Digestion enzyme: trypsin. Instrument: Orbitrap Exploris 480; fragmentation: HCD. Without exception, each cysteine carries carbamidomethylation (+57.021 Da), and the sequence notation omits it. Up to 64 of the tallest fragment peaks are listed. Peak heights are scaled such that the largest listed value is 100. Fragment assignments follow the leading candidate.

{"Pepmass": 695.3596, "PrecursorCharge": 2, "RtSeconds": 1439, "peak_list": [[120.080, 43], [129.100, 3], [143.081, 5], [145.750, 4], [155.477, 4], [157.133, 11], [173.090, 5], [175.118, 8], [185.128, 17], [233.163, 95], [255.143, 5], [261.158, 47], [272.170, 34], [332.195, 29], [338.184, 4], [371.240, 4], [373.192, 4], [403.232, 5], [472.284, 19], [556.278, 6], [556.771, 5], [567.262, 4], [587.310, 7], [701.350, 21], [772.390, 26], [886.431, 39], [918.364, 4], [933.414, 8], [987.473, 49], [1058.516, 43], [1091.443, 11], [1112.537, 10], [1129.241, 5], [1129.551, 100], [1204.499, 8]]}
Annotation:
175.118	y1 +R
272.170	y2 +P
371.240	y3 +V
472.284	y4 +T
587.310	y5 +D
701.350	y6 +N
772.390	y7 +A
886.431	y8 +N
987.473	y9 +T
1058.516	y10 +A
1129.551	y11 +A
261.158	b2 +FI
332.195	b3 +A
403.232	b4 +A
255.143	y2-NH3
556.278	y11-H2O^2
556.771	y11-NH3^2
233.163	a2
143.081	internal AA
157.133	internal IA-CO
173.090	internal AT
185.128	internal IA
120.080	imm F
Possible sequences: {"FIAATNANDTVPR": "99%"}
Elemental formula: C60H96N18O20
Mass error: -0.1 ppm
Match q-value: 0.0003
Measured neutral mass: 1388.705 Da